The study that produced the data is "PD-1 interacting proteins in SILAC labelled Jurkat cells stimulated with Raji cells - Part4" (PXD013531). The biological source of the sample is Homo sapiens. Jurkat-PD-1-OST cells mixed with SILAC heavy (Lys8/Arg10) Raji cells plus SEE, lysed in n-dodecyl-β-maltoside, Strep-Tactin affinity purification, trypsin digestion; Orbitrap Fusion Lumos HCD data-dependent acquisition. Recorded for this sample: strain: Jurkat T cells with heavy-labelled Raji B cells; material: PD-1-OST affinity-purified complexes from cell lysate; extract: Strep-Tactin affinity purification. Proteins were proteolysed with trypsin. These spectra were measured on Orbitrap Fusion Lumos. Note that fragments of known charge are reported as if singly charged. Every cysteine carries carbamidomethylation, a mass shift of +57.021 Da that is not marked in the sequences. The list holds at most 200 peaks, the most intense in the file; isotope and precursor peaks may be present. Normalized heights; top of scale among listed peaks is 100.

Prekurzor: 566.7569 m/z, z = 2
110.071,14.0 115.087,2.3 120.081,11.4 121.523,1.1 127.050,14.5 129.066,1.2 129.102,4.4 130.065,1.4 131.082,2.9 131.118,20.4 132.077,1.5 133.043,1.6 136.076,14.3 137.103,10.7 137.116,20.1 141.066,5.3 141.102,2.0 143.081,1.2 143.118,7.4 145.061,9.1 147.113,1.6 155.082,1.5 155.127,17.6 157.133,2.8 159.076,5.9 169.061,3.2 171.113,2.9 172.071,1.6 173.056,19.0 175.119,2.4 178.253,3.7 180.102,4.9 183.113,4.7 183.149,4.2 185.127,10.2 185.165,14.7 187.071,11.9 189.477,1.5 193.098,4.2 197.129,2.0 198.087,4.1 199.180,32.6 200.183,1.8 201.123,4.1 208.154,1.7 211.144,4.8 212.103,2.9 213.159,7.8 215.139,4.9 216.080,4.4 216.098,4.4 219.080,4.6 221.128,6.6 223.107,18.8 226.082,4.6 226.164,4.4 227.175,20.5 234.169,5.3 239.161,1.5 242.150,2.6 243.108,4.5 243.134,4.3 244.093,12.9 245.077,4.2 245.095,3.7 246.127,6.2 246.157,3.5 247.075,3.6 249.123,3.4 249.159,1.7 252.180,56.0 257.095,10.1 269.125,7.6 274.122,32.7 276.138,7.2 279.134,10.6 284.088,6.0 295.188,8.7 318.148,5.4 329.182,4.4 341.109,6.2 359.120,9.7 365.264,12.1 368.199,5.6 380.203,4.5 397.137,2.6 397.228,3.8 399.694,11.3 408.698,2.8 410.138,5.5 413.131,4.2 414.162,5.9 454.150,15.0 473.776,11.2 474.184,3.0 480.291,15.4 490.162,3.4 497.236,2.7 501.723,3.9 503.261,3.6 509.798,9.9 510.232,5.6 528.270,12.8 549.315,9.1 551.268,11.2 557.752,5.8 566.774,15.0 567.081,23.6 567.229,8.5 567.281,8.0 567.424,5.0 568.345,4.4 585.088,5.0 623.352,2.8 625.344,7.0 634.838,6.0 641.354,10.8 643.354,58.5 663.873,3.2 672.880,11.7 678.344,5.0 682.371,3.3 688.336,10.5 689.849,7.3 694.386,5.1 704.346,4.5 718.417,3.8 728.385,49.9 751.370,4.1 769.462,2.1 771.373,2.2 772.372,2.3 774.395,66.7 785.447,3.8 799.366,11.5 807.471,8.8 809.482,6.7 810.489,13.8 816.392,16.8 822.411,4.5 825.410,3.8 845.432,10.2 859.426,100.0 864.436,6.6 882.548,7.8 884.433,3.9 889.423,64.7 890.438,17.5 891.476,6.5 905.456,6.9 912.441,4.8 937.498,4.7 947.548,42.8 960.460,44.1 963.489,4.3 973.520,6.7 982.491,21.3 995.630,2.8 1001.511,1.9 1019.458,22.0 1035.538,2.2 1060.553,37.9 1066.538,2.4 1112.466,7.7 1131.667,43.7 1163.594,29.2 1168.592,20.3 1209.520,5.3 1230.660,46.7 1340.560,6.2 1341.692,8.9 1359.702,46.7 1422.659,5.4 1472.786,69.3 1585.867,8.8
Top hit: GDADMYDLPK[Label:13C(6)15N(2)] (confidence 0.99)
Modifications: a heavy SILAC label on K10
Formula: C42[13C]6H73N9[15N]2O18S
Calculated mass: 1131.4998 Da
Mass error: -0.5 ppm
Cleavages seen: 8 of 9
Observed mass: 1131.499 Da
Interpreted peaks:
| m/z | ion |
|---|---|
| 136.076 | imm. Y |
| 137.116 | y1-H2O |
| 145.061 | a2 |
| 155.127 | y1 |
| 173.056 | b2 |
| 216.098 | a3 |
| 226.082 | b3-H2O |
| 234.169 | y2-H2O |
| 244.093 | b3 |
| 245.095 | b3 isotope |
| 252.180 | y2 |
| 341.109 | b4-H2O |
| 359.120 | b4 |
| 365.264 | y3 |
| 410.138 | internal-DMY |
| 480.291 | y4 |
| 490.162 | b5 |
| 557.752 | precursor-H2O 2+ |
| 625.344 | y5-H2O |
| 643.354 | y5 |
| 774.395 | y6 |
| 889.423 | y7 |
| 960.460 | y8 |